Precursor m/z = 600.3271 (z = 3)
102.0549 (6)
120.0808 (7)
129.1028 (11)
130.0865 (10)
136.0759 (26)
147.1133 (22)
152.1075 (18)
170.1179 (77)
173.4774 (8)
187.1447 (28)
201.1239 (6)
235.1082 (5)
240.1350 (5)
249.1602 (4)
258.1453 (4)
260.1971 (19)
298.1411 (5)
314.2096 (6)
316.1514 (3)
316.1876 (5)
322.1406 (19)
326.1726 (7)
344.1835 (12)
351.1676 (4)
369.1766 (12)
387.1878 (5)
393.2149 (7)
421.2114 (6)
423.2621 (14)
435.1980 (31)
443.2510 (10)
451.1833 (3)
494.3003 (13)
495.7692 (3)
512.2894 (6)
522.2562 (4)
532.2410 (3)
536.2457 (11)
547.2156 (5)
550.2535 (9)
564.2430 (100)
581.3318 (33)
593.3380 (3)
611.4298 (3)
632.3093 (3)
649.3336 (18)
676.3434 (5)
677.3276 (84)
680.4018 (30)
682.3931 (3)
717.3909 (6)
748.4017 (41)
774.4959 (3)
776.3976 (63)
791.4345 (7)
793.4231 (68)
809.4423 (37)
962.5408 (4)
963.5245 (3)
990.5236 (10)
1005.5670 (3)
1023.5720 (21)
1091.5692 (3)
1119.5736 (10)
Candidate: RYDEIVK(hib)EVSAYIK (highly likely)
Monoisotopic mass: 1797.9513 Da | Backbone bonds with an ion: 11 of 13 | From protein: Elongation factor 1-alpha 2 (Eef1a2, P62631) | Stretches of unproven order: R1-D3
Annotated peaks: 102.0549 [Imm-E], 129.1028 [y1-H2O], 130.0865 [y1-NH3], 136.0759 [Imm-Y], 147.1133 [y1], 235.1082 [internal AY], 240.1350 [internal VSA-H2O], 258.1453 [internal VSA], 260.1971 [y2], 298.1411 [internal EVS-H2O], 314.2096 [internal VK(hib)], 316.1514 [internal EVS], 316.1876 [internal K(hib)E-CO], 322.1406 [internal SAY], 326.1726 [internal K(hib)E-H2O], 344.1835 [internal K(hib)E], 387.1878 [internal EVSA], 421.2114 [internal VSAY], 423.2621 [y3], 435.1980 [b3], 443.2510 [internal VK(hib)E], 494.3003 [y4], 495.7692 [b7(2+)], 512.2894 [y8(2+)], 536.2457 [a4], 547.2156 [b4-NH3], 564.2430 [b4], 581.3318 [y5], 649.3336 [a5], 677.3276 [b5], 680.4018 [y6], 748.4017 [a6], 776.3976 [b6], 791.4345 [y7-H2O], 809.4423 [y7], 990.5236 [b7], 1005.5670 [y8-H2O], 1023.5720 [y8], 1091.5692 [a8], 1119.5736 [b8]

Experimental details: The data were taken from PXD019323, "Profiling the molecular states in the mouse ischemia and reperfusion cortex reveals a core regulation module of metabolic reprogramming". The sample under study is from Mus musculus. The sample was digested using trypsin. The measurements used Q Exactive Plus as the mass spectrometer and HCD for fragmentation.